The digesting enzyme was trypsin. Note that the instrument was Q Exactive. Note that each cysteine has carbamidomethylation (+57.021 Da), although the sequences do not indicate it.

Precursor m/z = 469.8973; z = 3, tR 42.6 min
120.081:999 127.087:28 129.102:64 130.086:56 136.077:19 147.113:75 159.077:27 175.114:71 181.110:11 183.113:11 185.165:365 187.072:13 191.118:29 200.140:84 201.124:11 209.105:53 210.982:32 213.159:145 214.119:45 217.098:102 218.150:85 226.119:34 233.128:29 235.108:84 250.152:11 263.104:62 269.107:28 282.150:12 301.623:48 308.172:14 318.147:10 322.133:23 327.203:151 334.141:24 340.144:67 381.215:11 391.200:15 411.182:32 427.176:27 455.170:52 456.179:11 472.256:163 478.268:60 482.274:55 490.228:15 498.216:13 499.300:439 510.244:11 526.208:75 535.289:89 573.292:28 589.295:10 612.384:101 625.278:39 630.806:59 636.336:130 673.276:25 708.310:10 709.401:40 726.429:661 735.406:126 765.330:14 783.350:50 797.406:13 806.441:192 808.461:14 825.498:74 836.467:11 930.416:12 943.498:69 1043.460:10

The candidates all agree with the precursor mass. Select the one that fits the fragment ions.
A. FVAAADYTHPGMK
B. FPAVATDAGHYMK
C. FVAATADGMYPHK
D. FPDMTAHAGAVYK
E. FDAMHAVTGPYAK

Answer: E (FDAMHAVTGPYAK). Matches (b and y ions) = 3 for A, 4 for B, 4 for C, 2 for D and 17 for E.

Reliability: 0.99
Ion assignments: 120.081: F immonium, 129.102: y1-H2O, 130.086: y1-NH3, 136.077: Y immonium, 147.113: y1, 159.077: TG internal, 181.110: HA-CO internal, 187.072: DA internal, 200.140: y2-H2O, 201.124: y2-NH3, 209.105: HA internal, 218.150: y2, 235.108: a2, 263.104: b2, 269.107: MH internal, 301.623: b5++, 308.172: HAV internal, 318.147: GPY internal, 334.141: b3, 340.144: AMH internal, 381.215: y3, 411.182: AMHA internal, 455.170: DAMH internal, 472.256: y9++, 478.268: y4, 535.289: y5, 573.292: y11++, 630.806: y12++, 636.336: y6, 673.276: b6, 735.406: y7, 806.441: y8, 930.416: b9, 943.498: y9
Likely interfering peptide: LVNLPQVR [z=2] - 213.159: b2, 327.203: b3, 499.300: y4, 612.384: y5, 726.429: y6, 825.498: y7